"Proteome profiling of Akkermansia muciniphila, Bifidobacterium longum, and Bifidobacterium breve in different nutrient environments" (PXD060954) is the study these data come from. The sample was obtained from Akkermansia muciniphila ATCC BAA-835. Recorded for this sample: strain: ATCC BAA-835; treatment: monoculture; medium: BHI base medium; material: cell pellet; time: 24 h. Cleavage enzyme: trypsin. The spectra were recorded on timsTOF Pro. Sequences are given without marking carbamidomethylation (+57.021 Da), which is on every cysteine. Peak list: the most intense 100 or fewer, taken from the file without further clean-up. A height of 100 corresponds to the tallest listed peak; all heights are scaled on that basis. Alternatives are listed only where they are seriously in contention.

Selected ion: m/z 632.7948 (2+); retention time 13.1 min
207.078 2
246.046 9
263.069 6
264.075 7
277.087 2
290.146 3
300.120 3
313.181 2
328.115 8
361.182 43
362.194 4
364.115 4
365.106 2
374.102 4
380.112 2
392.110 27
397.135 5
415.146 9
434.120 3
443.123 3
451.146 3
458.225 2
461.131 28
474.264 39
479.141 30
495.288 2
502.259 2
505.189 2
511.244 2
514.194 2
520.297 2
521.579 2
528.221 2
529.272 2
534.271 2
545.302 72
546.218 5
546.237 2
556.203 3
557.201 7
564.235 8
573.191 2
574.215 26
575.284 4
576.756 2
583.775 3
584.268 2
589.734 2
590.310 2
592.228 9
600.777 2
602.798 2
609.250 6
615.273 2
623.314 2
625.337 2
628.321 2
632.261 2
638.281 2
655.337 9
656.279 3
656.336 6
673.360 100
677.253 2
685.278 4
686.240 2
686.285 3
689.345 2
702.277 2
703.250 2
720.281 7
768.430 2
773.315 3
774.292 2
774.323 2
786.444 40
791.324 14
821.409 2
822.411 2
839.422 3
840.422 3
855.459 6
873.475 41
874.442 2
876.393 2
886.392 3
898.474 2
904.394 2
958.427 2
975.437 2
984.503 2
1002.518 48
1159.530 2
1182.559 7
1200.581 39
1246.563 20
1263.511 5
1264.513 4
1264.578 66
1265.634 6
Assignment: DM[+15.9949]ESIQAIADR
Conf.: 99%
Could also be: -
Elemental formula: C50H85N15O21S
Precursor error: -1.2 ppm
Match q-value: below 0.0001
Species: Akkermansia muciniphila
Measured neutral mass: 1263.575 Da
Stretches of unproven order: D10-R11
Matched peaks: b2 = 263.069; int M[+15.9949]E = 277.087; y2 = 290.146; b3-64 = 328.115; y3 = 361.182; a3 = 364.115; b3-18 = 374.102; b3 = 392.110; b4-64 = 415.146; a4 = 451.146; int ESIQ = 458.225; b4-18 = 461.131; y4 = 474.264; b4 = 479.141; y5 = 545.302; a5 = 564.235; b5-18 = 574.215; y10^2+ = 575.284; b5 = 592.228; y6 = 673.360; b6-18 = 702.277; b6-17 = 703.250; b6 = 720.281; y7-18 = 768.430; b7-18 = 773.315; b7-17 = 774.292; b7-18 isotope = 774.323; y7 = 786.444; b7 = 791.324; y8-18 = 855.459; y8 = 873.475; b8-18 = 886.392; b8 = 904.394; b9-17 = 958.427; b9 = 975.437; y9-18 = 984.503; y9 = 1002.518; p = 1264.578